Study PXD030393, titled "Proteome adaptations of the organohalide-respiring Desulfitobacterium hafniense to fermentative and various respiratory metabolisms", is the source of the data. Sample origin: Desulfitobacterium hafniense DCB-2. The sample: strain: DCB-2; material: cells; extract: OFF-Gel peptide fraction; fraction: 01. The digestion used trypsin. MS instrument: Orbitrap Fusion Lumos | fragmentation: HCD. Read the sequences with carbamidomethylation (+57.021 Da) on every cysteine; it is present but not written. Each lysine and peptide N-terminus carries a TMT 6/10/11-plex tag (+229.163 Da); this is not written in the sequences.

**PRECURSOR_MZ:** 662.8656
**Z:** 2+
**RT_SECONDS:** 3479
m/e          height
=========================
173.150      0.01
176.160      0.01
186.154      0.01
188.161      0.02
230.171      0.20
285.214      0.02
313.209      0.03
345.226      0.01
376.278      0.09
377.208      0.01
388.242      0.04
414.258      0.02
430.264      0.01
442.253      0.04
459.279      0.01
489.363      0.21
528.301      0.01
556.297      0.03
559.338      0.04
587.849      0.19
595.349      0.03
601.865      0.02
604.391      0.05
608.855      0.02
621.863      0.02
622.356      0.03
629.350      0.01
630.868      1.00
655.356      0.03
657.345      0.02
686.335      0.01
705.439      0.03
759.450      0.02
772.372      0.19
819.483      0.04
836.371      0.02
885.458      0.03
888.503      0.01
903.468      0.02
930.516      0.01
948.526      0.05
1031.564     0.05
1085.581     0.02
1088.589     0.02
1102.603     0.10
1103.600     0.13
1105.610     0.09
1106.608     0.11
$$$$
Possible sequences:
* M(ox)ENTDLK | 99%
Modifications: oxidation on M1
Elemental formula: C50[13C]8H99N11[15N]2O19S
Theoretical neutral mass: 1323.7110 Da
Precursor error: +4.3 ppm
Share of listed intensity explained: 63%
Backbone bonds with an ion: 6 of 6
Species: Desulfitobacterium hafniense
Order taken from the database: none
Ion assignments: 376.278 [y(1)+]; 489.363 [y(2)+]; 604.391 [y(3)+]; 705.439 [y(4)+]; 819.483 [y(5)+]; 948.526 [y(6)+]; 377.208 [b(1)+]; 836.371 [b(5)+]; 930.516 [y(6)-H2O+]; 442.253 [b(2)-CH4SO+]; 556.297 [b(3)-CH4SO+]; 657.345 [b(4)-CH4SO+]; 772.372 [b(5)-CH4SO+]; 885.458 [b(6)-CH4SO+]; 630.868 [parent-CH4SO++]; 230.171 [cleaved tag]